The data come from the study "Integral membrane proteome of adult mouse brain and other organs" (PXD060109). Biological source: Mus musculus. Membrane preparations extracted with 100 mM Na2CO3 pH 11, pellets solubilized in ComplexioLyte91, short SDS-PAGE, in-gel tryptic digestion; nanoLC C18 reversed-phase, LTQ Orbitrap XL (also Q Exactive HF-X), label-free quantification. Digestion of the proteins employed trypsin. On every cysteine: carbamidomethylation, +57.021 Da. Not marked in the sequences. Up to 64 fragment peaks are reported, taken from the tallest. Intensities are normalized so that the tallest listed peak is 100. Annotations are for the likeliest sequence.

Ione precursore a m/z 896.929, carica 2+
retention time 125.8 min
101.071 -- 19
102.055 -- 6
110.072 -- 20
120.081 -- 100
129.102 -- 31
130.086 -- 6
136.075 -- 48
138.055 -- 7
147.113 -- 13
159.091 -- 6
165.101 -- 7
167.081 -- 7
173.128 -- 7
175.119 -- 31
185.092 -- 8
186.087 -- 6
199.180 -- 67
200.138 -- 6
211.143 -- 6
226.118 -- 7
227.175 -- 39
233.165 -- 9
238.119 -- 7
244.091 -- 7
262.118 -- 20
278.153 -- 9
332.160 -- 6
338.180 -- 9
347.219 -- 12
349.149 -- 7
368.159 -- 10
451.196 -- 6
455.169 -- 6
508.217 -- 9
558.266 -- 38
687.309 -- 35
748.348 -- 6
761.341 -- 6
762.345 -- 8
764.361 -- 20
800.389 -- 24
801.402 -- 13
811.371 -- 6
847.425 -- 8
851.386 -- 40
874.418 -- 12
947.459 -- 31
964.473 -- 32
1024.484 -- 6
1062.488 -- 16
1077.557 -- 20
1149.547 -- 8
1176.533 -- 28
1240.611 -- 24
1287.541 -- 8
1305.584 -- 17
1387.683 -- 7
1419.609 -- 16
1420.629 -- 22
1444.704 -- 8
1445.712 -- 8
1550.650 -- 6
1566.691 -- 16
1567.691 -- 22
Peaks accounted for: 102.06 is immonium E | 120.08 is immonium F | 136.08 is immonium Y | 175.12 is y1 | 199.18 is a2 | 227.18 is b2 | 244.09 is internal NE | 262.12 is internal FN | 338.18 is y2 | 558.27 is y4 | 687.31 is y5 | 800.39 is y6 | 947.46 is y7 | 1062.49 is y8 | 1176.53 is y9 | 1305.58 is y10 | 1419.61 is y11 | 1566.69 is y12 | 1567.69 is y12 isotope
Potential peptides:
1. LIFNENDFIEGYYR	99%
Modified residues: none | Explained intensity: 53% | Protein's organism: Mus musculus | Precursor neutral mass: 1791.843 Da | Residues whose order the peaks leave open: G11-Y12